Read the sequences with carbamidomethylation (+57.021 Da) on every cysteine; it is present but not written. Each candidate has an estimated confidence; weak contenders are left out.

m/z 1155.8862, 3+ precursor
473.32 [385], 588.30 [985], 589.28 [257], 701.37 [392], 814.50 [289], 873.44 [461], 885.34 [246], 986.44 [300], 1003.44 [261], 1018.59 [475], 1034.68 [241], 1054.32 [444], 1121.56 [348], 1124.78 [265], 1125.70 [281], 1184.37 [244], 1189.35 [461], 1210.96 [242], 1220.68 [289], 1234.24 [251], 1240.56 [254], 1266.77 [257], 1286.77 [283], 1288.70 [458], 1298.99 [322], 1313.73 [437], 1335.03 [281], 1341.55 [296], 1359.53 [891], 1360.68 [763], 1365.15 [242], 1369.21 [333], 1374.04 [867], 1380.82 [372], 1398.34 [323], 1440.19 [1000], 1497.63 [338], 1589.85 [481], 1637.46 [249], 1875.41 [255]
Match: TMVQQIQENSVEFEACLVAQCDALIDALNR (60%)
Explained peaks: 473.32 is y4+; 814.50 is y7+; 885.34 is y8+; 1288.70 is y11+; 1359.53 is y12+; 1054.32 is b18++; 1497.63 is b26++; 1240.56 is b11-H2O+; 1637.46 is b29-H2O++; 588.30 is y5+ or b5+; 701.37 is y6+ or b6+; 1360.68 is y12+ isotope

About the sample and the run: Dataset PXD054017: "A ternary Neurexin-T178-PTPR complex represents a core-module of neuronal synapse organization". Organisms in this study: Mus musculus and Rattus norvegicus. Conditions of this sample: material: brain membrane fraction; treatment: affinity purification with anti-GBRG2; method: Orbitrap Elite, CID top10. Proteins were digested with trypsin. MS2 resolution: low (0.5 m/z tolerance).